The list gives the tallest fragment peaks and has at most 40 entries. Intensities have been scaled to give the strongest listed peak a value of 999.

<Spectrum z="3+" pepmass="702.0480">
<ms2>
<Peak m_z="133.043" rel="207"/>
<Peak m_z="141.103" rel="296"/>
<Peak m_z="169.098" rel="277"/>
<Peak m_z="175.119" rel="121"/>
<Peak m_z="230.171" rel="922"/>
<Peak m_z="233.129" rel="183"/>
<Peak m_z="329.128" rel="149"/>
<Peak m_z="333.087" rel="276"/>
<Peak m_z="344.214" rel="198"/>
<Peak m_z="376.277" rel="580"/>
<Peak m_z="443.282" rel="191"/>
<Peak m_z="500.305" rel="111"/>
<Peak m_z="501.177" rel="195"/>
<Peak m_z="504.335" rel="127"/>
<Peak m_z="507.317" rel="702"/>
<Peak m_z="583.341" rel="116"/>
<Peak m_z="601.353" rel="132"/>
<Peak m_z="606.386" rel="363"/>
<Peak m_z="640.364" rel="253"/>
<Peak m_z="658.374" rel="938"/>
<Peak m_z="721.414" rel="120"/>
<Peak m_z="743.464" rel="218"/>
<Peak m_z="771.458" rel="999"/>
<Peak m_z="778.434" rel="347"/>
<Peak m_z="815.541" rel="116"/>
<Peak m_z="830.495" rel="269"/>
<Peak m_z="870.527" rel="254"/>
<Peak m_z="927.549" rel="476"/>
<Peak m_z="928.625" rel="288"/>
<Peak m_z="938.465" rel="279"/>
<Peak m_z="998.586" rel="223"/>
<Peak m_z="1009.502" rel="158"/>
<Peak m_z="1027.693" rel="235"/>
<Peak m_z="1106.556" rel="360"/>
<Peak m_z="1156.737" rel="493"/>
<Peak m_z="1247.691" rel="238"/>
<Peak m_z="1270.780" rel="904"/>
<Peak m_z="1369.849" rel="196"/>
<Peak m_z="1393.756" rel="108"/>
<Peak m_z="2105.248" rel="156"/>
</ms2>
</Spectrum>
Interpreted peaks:
ion	m/z
C(cam) immonium	133.043
internal AP-CO	141.103
internal AP	169.098
cleaved tag	230.171
internal PAC(cam)	329.128
internal C(cam)GD	333.087
b1	344.214
y1	376.277
b2	443.282
b3	500.305
internal PAC(cam)GD	501.177
y2	507.317
b4-H2O	583.341
b4	601.353
y3	606.386
b5-H2O	640.364
b5	658.374
y4	721.414
a6	743.464
b6	771.458
y5	778.434
b7	870.527
b8	927.549
y6	938.465
b9	998.586
y7	1009.502
y8	1106.556
Shortlist:
#1 (tmt)-NVGTGLVGAPAC(cam)GDVMK(tmt) (confidence 99%)
Modified residues: a TMT 6/10/11-plex tag on the N-terminus, carbamidomethylation on C12 and a TMT 6/10/11-plex tag on K17
Formula: C84[13C]8H156N22[15N]2O27S2
Precursor error: -0.0 ppm
Matched intensity: 73%
Bonds covered: 16 of 16
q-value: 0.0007
From protein: Iron-sulfur cluster assembly enzyme ISCU (ISCU, Q9H1K1)
Residues: 58-74
Organism: Homo sapiens
Observed mass: 2103.122 Da
Stretches of unproven order: none

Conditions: The specimen is from Homo sapiens. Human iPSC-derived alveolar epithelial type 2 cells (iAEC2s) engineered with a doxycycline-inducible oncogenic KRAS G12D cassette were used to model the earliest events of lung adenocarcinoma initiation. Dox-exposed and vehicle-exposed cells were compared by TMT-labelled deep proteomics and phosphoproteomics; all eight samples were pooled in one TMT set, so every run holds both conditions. Recorded for this sample: strain: iPSC line with NKX2-1 GFP and SFTPC tdTomato reporters; material: iPSC-derived alveolar epithelial type 2 cells; genotype: doxycycline-inducible KRAS G12D in AAVS1; extract: whole proteome; tmt mix: doxycycline vs vehicle. Protein cleavage by trypsin. Instrument of acquisition: Q Exactive HF-X. Processing: isotope clusters collapsed and converted to charge 1; other peaks left as measured.